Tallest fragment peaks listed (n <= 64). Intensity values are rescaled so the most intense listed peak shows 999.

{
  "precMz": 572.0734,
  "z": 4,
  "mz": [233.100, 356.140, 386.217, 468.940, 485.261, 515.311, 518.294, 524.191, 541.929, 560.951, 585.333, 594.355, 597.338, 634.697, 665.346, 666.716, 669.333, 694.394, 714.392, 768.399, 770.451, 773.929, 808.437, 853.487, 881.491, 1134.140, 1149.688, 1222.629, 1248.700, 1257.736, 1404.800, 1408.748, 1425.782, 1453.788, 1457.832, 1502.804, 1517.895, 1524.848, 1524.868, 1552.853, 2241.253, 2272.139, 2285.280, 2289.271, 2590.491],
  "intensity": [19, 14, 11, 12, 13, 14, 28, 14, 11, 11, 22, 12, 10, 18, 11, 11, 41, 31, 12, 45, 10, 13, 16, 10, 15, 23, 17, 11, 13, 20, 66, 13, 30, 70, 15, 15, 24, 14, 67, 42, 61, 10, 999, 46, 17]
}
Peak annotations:
y11 1257.74
y12 +F 1404.80
y12+++ 468.94
y13 +I 1517.90
b3 +TQR 386.22
b6 +PAD 669.33
b7 +V 768.40
b8 +I 881.49
y10-NH3++ 585.33
y12-NH3++ 694.39
a8 853.49
precursor 2285.28
First choice: TQRPADVIFATIRELVSRGR
Conf.: fairly high, 90%
Close rivals: n/a
Modified residues: none
Precursor mass error: -5.2 ppm
Protein match: DNA replication licensing factor MCM7 (Mcm7, Q61881)
Observed mass: 2284.264 Da
Stretches of unproven order: T1-R3, P4-D6, A10-R20

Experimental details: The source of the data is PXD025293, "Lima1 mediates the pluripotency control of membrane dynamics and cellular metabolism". Taxon: Mus musculus. Recorded for this sample: treatment: proximity-dependent biotinylation of Lima1 interactors; extract: anti-biotin antibody enrichment of biotinylated peptides. Digest: trypsin. Measured on timsTOF Pro. These are deconvoluted peaks, so an ion of higher charge, the precursor included, can appear at its 1+ m/z.